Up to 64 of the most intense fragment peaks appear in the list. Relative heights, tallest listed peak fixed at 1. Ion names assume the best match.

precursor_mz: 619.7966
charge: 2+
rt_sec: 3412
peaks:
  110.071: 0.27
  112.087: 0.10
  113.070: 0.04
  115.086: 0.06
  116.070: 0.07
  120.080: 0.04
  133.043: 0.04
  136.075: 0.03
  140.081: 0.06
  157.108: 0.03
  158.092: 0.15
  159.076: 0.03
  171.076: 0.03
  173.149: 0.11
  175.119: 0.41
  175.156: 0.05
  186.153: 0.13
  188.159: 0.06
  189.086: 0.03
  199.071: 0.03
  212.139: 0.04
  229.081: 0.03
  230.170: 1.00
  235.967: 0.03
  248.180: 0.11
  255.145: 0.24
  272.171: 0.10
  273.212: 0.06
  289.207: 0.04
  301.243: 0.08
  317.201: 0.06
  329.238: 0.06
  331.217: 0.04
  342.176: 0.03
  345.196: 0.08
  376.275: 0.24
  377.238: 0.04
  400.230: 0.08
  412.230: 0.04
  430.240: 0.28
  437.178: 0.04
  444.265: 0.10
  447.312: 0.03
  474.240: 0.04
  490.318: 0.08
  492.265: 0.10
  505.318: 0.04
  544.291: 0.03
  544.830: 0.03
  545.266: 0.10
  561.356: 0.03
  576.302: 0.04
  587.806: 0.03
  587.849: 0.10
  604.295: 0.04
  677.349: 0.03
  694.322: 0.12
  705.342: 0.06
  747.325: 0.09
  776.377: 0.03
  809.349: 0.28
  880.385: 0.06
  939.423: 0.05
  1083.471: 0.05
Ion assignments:
112.087 → R-NH3 immonium
120.080 → F immonium
157.108 → y1-H2O
158.092 → y1-NH3
175.119 → y1
230.170 → cleaved tag
255.145 → y2-NH3
272.171 → y2
342.176 → y3-NH3
377.238 → b1
412.230 → y4-H2O
430.240 → y4
492.265 → b2
545.266 → y5
694.322 → b4
747.325 → y7
809.349 → b5
880.385 → b6
ID: (tmt)-FDSDDASPR
Match probability: 99%
PTMs: a TMT 6/10/11-plex tag on the N-terminus
Theoretical neutral mass: 1237.5778 Da
Mass error: +0.7 ppm
Source protein: Putative HLA class I histocompatibility antigen, alpha chain H (HLA-H, P01893)
Organism: Homo sapiens

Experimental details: Organism of origin: Homo sapiens. Sample conditions: strain: HuCCT1; material: biliary tract cancer cells; extract: whole proteome. Peptides were generated by digestion with trypsin. Instrument | Q Exactive.